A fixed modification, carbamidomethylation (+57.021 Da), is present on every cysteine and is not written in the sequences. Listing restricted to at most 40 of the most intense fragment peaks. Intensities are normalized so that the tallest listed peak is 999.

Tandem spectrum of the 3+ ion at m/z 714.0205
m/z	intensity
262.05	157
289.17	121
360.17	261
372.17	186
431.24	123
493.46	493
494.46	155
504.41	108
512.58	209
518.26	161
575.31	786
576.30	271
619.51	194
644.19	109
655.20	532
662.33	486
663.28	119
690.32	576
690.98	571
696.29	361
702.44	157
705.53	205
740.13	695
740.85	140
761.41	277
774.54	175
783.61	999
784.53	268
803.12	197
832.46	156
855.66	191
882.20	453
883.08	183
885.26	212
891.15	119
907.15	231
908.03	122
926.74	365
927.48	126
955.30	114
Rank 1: VSNAPGLGGGGGGGGAAAAVSGSAAGGR
How sure: 0.90
PTMs: none
Elemental formula: C85H142N32O33
Calculated monoisotopic mass: 2139.0417 Da
Precursor mass error: -0.9 ppm
Share of listed intensity explained: 72%
Bond coverage: 12 of 27
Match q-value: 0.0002
Protein match: PX domain-containing protein (CHLRE_10g462300v5, A0A2K3DBZ6)
Residues: 793-820
Observed mass: 2139.040 Da
Interpreted peaks: 289.17 [y3], 360.17 [y4], 431.24 [y5], 518.26 [y6], 575.31 [y7], 662.33 [y8], 761.41 [y9], 832.46 [y10], 885.26 [y24^2], 372.17 [b4], 696.29 [b8], 619.51 [b17^2], 655.20 [b18^2], 690.32 [b19^2], 740.13 [b20^2], 783.61 [b21^2], 855.66 [b23^2], 891.15 [b24^2], 926.74 [b25^2], 955.30 [b26^2], 774.54 [b21-H2O^2], 803.12 [b22-H2O^2], 882.20 [b24-H2O^2], 576.30 [y7 iso1], 663.28 [y8 iso1]

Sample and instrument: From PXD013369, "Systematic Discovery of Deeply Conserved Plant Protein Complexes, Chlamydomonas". Sampled organism(s): Chlamydomonas reinhardtii. The protein sample was treated with trypsin for digestion. Fragment masses are of low resolution, good to about 0.5 m/z.